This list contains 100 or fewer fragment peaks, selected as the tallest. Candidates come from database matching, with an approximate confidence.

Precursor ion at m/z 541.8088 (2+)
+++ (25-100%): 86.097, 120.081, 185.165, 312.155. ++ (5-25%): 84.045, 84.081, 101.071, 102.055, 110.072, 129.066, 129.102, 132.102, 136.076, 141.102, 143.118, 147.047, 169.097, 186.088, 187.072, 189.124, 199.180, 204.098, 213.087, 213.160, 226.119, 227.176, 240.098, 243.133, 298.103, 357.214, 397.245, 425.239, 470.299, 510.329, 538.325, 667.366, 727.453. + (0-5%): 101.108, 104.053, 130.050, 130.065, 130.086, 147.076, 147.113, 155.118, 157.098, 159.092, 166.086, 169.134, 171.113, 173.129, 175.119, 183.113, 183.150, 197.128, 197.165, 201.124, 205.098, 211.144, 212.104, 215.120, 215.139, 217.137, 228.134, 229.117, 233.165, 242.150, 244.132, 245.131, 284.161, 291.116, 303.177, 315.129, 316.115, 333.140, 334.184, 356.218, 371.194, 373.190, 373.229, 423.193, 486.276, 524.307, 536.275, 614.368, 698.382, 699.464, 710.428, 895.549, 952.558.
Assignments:
| m/z | ion |
|---|---|
| 86.097 | Imm-L/I |
| 185.165 | a2+ |
| 312.155 | int. VPD |
| 84.045 | Imm-E-H2O |
| 425.239 | b4+ |
| 187.072 | y2-NH3+ |
| 186.088 | y2-H2O+ |
| 538.325 | int. PDVLL |
| 101.071 | Imm-Q |
| 102.055 | Imm-E |
| 213.160 | b2+ |
| 204.098 | y2+ |
| 667.366 | int. PDVLLE |
| 397.245 | a4+ |
| 316.115 | y3-NH3+ |
| 315.129 | y3-H2O+ |
| 371.194 | int. LEQ |
| 524.307 | b5+ |
| 333.140 | y3+ |
| 356.218 | int. LLE |
Best candidate: IVPDVLLEQG
Est. probability: 75%
Alternatives: n/a
Neutral mass: 1081.603 Da

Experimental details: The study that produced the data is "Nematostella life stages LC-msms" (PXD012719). The sample was taken from Nematostella vectensis. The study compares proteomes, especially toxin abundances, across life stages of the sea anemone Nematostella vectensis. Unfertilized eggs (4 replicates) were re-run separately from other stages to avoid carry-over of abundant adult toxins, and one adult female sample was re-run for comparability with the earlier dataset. The proteins underwent trypsin digestion. Instrument used: Q Exactive. Fragment m/z values are singly charged equivalents where a charge could be assigned, and as recorded otherwise.